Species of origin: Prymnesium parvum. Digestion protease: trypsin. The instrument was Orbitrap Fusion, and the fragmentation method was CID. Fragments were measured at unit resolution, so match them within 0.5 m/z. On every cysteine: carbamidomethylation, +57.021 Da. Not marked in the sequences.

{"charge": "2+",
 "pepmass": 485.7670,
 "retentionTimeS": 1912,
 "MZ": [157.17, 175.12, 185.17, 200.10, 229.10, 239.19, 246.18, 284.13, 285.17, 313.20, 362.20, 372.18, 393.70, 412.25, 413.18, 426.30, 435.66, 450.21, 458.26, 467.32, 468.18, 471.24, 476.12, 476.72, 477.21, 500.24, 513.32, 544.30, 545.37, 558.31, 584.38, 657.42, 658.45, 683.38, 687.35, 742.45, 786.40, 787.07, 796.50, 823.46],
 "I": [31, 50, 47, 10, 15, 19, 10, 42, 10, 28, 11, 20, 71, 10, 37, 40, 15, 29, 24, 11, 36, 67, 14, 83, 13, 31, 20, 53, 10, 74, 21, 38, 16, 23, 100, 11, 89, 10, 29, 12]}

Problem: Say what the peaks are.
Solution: 175.12 = y1; 246.18 = y2; 471.24 = y5; 558.31 = y6; 687.35 = y7; 786.40 = y8; 393.70 = y8^2+; 450.21 = y9^2+; 185.17 = b2; 284.13 = b3; 413.18 = b4; 500.24 = b5; 796.50 = b9; 229.10 = y2-NH3; 157.17 = a2; 476.72 = precursor-H2O^2+

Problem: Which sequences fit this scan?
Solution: ALVESPGAAR
Probability correct: 99%

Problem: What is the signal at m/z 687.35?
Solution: The ion observed at m/z 687.35 is y7. It represents the last 7 residues (ESPGAAR), charge 1+.